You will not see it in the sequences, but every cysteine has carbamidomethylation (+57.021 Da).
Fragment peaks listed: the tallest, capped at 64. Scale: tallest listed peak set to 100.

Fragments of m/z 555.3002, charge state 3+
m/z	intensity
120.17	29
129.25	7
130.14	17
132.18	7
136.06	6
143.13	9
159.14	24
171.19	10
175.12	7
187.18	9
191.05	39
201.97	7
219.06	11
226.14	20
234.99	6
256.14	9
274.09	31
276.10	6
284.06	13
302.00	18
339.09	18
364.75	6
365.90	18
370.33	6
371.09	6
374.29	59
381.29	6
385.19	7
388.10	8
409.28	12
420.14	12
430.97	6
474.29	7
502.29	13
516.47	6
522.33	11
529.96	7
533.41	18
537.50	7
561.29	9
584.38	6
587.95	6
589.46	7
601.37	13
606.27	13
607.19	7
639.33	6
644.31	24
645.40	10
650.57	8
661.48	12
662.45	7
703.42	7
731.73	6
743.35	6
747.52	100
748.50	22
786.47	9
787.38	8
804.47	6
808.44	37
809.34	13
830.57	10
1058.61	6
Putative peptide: AFSNWPTIPQIYVK
Confidence: 0.99
Chemical formula: C81H118N18O20; Precursor error: +1.1 ppm; Explained intensity: 44%; Bond coverage: 8 of 13; Neutral mass: 1662.879 Da; Stretches of unproven order: A1-F2, S3-N4, P9-Q10, Y12-K14
Peak annotations:
120.17	29	F immonium
129.25	7	?
130.14	17	y1-NH3
132.18	7	?
136.06	6	Y immonium
143.13	9	?
159.14	24	W immonium
171.19	10	?
175.12	7	?
187.18	9	?
191.05	39	a2
201.97	7	?
219.06	11	b2
226.14	20	?
234.99	6	?
256.14	9	?
274.09	31	?
276.10	6	?
284.06	13	?
302.00	18	?
339.09	18	?
364.75	6	?
365.90	18	?
370.33	6	?
371.09	6	?
374.29	59	y6(2+)
381.29	6	?
385.19	7	?
388.10	8	?
409.28	12	y3
420.14	12	b4
430.97	6	y7(2+)
474.29	7	?
502.29	13	?
516.47	6	?
522.33	11	y4
529.96	7	y9(2+)
533.41	18	?
537.50	7	?
561.29	9	?
584.38	6	?
587.95	6	?
589.46	7	?
601.37	13	?
606.27	13	b5
607.19	7	?
639.33	6	?
644.31	24	?
645.40	10	?
650.57	8	?
661.48	12	?
662.45	7	?
703.42	7	b6
731.73	6	?
743.35	6	?
747.52	100	y6
748.50	22	y6 M+1
786.47	9	?
787.38	8	?
804.47	6	b7
808.44	37	?
809.34	13	?
830.57	10	?
1058.61	6	y9

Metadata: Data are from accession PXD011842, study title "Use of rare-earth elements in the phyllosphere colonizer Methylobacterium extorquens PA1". Sample: Methylorubrum extorquens PA1. Sample conditions: strain: PA1; material: bacterial cells. The sample was digested using trypsin. Which instrument and fragmentation? Orbitrap Fusion and HCD. Low-resolution MS/MS; allow 0.5 m/z on fragment masses.